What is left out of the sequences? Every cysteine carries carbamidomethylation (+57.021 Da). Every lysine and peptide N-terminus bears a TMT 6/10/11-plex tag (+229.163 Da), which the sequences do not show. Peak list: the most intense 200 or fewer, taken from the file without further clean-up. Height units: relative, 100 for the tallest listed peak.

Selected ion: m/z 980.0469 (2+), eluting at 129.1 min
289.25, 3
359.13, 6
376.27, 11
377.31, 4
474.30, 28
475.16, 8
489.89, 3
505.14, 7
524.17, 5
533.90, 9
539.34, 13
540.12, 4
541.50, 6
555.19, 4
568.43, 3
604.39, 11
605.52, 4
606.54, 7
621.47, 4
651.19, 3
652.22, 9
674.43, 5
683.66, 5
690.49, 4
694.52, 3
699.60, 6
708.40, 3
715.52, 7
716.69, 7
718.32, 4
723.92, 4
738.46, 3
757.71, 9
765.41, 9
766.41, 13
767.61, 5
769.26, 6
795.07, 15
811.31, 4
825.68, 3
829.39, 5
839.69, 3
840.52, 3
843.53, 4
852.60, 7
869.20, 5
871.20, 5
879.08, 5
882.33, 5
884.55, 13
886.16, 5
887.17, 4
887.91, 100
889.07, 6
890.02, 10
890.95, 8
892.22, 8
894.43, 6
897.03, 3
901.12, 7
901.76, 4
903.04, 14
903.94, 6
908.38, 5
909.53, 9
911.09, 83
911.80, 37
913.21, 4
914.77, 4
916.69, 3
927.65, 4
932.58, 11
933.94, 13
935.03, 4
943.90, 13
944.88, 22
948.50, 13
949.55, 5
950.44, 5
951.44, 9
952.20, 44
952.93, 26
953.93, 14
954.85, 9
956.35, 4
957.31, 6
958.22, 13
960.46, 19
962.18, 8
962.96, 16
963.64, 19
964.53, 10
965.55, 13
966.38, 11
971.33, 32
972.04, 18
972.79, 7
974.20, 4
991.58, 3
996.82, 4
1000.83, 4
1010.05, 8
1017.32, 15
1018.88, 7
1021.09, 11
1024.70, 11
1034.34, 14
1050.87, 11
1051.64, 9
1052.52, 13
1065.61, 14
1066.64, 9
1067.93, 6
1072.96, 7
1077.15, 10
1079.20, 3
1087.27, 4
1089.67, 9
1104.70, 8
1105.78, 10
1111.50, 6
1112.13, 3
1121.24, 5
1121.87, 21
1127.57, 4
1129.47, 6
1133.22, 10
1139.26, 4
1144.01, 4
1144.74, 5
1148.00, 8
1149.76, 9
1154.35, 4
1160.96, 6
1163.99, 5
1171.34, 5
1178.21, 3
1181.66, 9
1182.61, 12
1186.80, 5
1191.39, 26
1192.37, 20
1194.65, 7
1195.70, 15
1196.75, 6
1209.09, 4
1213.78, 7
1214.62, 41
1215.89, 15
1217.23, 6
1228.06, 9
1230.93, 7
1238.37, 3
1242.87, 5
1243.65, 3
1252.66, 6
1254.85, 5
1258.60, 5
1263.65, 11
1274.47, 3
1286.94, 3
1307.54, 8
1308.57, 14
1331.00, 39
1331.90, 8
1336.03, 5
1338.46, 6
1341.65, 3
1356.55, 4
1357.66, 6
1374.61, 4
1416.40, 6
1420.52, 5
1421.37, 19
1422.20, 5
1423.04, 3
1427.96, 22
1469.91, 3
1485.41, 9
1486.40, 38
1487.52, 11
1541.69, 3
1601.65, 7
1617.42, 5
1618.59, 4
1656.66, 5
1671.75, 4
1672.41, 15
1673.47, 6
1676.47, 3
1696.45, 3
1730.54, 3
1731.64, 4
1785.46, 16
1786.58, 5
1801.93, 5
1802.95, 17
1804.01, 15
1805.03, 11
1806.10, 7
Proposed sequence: EDFSSLSAQLLYK (confidence 90%)
PTMs: only the fixed ones
Precursor error: +1.3 ppm
Bond coverage: 7 of 12
Protein's organism: Mus musculus
Residues the ladder does not order: E1-D2, F3-S4, S5-L6, S7-Q9
Interpreted peaks:
376.27	y1
474.30	b2
475.16	b2 iso1
539.34	y2
652.22	y3
708.40	b4
765.41	y4
908.38	b6
971.33	parent-H2O++
1194.65	b9
1307.54	b10

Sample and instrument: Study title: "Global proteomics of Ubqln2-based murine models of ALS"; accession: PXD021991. Organisms in this study: Homo sapiens and Mus musculus. The sample: material: hippocampus; tmt channels: Ubqln2 knockout and wild type littermates mixed; method: TMT10-plex SPS-MS3, Orbitrap Fusion; fraction: 1. Protease: trypsin. Precursor fragmentation: CID. Fragment tolerance: 0.5 m/z.